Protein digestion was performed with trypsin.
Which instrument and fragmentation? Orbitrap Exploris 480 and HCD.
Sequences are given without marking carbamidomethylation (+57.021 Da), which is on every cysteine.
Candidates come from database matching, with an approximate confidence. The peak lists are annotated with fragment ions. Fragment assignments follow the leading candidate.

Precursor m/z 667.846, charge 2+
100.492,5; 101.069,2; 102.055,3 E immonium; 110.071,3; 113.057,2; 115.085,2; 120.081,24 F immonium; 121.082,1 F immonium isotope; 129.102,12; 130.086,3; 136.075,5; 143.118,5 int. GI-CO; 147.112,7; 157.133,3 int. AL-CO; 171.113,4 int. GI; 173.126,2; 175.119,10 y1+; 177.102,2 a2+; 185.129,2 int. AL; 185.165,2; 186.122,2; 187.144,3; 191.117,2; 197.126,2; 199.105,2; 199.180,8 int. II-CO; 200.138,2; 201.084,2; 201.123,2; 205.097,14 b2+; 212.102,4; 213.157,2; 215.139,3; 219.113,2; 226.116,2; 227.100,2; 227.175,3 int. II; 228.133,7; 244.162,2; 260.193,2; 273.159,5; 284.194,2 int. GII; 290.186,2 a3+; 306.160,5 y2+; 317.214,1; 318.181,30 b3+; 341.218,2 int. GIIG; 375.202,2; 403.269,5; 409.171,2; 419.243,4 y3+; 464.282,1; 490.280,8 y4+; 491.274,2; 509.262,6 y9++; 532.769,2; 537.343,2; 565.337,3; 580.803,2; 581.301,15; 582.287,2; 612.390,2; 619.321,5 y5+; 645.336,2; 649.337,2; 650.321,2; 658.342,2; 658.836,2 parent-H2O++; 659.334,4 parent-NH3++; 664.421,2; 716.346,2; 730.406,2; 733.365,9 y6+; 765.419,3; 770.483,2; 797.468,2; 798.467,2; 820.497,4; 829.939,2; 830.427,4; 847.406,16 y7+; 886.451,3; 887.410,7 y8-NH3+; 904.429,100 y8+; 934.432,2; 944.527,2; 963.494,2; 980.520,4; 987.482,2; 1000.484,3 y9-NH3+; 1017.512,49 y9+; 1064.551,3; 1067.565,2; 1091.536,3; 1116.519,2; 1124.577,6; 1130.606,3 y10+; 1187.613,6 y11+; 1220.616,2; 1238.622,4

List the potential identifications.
{"FGIIGNNEALMR": 0.99}

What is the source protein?
Nitric oxide reductase transcription regulator NorR2 (norR2, A0A6N2XDZ1, Bacteroides intestinalis), residues 20 to 31; number of other genes with the same peptide: 3.

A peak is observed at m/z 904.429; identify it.
You are looking at y8+ at m/z 904.429, which corresponds to the last 8 residues (GNNEALMR), charge 1+.